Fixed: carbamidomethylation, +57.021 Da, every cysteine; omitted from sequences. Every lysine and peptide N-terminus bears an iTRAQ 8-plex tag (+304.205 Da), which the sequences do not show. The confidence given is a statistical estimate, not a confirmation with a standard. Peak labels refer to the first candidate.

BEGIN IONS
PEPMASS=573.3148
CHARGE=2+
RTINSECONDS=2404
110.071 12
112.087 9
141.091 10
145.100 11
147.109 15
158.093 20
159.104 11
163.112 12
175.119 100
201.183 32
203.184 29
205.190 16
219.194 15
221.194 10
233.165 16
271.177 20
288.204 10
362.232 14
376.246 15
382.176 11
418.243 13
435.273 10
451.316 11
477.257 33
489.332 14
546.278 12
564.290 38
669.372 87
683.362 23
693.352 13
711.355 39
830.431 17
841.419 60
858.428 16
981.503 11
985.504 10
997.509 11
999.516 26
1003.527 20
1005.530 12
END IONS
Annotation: imm. R-NH3 = 112.087 | y1-NH3 = 158.093 | y1 = 175.119 | y2-NH3 = 271.177 | y2 = 288.204 | b1 = 362.232 | int. SFF = 382.176 | y3-NH3 = 418.243 | y3 = 435.273 | b2 = 477.257 | b3-H2O = 546.278 | b3 = 564.290 | y5 = 669.372 | a4 = 683.362 | b4-H2O = 693.352 | b4 = 711.355 | a5 = 830.431 | b5 = 858.428
Hits: {"GDSFFIR": "99%"}
Precursor error: -2.9 ppm
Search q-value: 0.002
Order taken from the database: none

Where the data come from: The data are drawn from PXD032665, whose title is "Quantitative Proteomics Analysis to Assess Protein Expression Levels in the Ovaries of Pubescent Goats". The sample was prepared from Capra hircus. Recorded for this sample: strain: Anhui white goat; material: ovary; itraq mix: prepubertal and pubertal ovaries. Peptides were generated by digestion with trypsin. Data were collected on Q Exactive HF.